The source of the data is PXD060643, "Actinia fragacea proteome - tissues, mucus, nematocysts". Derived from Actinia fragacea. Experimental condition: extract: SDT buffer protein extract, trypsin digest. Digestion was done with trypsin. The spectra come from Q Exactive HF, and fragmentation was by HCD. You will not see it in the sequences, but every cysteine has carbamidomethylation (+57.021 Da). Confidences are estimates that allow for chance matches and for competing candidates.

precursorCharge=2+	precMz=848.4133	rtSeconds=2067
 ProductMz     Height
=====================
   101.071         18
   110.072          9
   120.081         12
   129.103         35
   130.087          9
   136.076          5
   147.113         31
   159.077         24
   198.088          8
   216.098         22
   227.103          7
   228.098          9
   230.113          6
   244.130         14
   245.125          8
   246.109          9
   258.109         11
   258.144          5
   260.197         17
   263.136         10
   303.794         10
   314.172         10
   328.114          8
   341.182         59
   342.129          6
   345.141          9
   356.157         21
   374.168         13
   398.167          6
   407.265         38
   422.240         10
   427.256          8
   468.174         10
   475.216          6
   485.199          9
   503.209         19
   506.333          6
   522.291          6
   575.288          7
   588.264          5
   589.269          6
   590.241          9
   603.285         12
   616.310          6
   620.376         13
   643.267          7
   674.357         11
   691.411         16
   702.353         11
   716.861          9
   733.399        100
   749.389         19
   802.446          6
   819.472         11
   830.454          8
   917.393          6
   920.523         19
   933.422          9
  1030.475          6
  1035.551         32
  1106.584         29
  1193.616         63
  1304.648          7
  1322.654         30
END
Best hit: TGSQESADTQANVFIK
Probability: 99%
Competing matches: nothing close
Calculated mass: 1694.8111 Da; Explained intensity: 60%; Source protein: Uncharacterized protein LOC116292758 (LOC116292758, A0A6P8HTF7); Residues: 3353-3368; Observed mass: 1694.812 Da; Order taken from the database: T1-G2
Annotation: 101.071 [Imm-Q]; 120.081 [Imm-F]; 129.103 [y1-H2O]; 130.087 [y1-NH3]; 147.113 [y1]; 159.077 [b2]; 198.088 [int SQ-H2O]; 216.098 [int SQ]; 228.098 [b3-H2O]; 230.113 [int TQ]; 246.109 [b3]; 258.109 [int QE]; 260.197 [y2]; 345.141 [int SQE]; 356.157 [b4-H2O]; 374.168 [b4]; 407.265 [y3]; 475.216 [a5]; 485.199 [b5-H2O]; 503.209 [b5]; 506.333 [y4]; 590.241 [b6]; 620.376 [y5]; 643.267 [b7-H2O]; 691.411 [y6]; 716.861 [y13-H2O++]; 802.446 [y7-NH3]; 819.472 [y7]; 920.523 [y8]; 1035.551 [y9]; 1106.584 [y10]; 1193.616 [y11]; 1304.648 [y12-H2O]; 1322.654 [y12]